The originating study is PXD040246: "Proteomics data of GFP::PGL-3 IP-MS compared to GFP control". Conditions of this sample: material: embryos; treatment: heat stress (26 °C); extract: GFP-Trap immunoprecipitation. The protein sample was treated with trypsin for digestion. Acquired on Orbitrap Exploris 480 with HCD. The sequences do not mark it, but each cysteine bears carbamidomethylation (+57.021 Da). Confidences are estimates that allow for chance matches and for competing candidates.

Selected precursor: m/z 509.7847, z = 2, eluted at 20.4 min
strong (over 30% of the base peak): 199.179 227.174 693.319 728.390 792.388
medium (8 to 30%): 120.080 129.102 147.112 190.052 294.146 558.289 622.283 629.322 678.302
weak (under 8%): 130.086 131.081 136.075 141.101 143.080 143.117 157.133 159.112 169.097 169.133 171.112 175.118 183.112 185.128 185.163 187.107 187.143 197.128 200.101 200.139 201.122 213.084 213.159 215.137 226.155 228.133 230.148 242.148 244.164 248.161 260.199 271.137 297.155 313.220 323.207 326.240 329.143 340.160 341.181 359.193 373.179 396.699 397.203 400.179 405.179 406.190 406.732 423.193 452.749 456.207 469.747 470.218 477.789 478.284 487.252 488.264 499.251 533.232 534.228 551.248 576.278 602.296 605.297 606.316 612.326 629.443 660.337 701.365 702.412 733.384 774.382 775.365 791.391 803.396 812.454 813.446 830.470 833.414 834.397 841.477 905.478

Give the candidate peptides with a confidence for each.
- LLVAAQEM(+15.99)K 99%

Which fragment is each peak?
199.179 → a2
227.174 → b2
792.388 → y7
693.319 → y6
728.390 → y7-CH4SO
629.322 → y6-CH4SO
622.283 → y5
129.102 → y1-H2O
294.146 → y2
147.112 → y1
558.289 → y5-CH4SO
326.240 → b3
905.478 → y8
551.248 → y4
143.117 → internal VA-CO
171.112 → internal VA
185.163 → internal LV-CO
423.193 → y3
242.148 → internal VAA
130.086 → y1-NH3
841.477 → y8-CH4SO
213.159 → internal LV
405.179 → y3-H2O
534.228 → y4-NH3
533.232 → y4-H2O
230.148 → y2-CH4SO
774.382 → y7-H2O
487.252 → y4-CH4SO
400.179 → internal AAQE
271.137 → internal AAQ
200.101 → internal AQ
329.143 → internal AQE
397.203 → y7^2 iso1
775.365 → y7-NH3
396.699 → y7^2
143.080 → internal AA
359.193 → y3-CH4SO

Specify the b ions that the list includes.
b2 and b3.